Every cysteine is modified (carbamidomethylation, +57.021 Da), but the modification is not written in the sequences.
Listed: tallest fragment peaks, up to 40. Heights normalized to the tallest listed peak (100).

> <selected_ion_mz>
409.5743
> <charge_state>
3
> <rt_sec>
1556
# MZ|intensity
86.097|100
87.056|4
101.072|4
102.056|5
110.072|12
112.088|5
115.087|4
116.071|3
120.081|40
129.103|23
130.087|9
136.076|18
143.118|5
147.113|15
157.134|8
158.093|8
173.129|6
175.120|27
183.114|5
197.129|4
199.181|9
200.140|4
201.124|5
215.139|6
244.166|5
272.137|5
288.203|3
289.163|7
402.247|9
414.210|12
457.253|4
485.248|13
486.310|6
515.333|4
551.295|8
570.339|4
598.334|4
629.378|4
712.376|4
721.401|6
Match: RQEALNLINR [99%]
Modified residues: none | Share of listed intensity explained: 52% | Backbone bonds with an ion: 7 of 9 | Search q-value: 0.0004 | From protein: Complement C3 (C3, P12387) | Taxon: Cavia porcellus | Observed mass: 1225.701 Da | Order not fixed by the main ion series: R1-E3
Assigned peaks:
- 86.097: L/I immonium
- 175.120: y1
- 485.248: b4
- 414.210: b3
- 402.247: y3
- 158.093: y1-NH3
- 289.163: y2
- 102.056: E immonium
- 272.137: y2-NH3
- 112.088: R-NH3 immonium
- 570.339: a5
- 712.376: b6
- 101.072: Q immonium
- 87.056: N immonium
- 598.334: b5
- 457.253: a4
- 515.333: y4
- 629.378: y5

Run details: Organisms in this study: Rattus norvegicus and Cavia porcellus. Sample conditions: run type: fraction series; material: cochlea (whole tissue); health: healthy; extract: SDS-PAGE in-gel trypsin digest; fraction: gel slice 3. The proteins had been digested by trypsin. How were the spectra acquired? On Q Exactive, using HCD.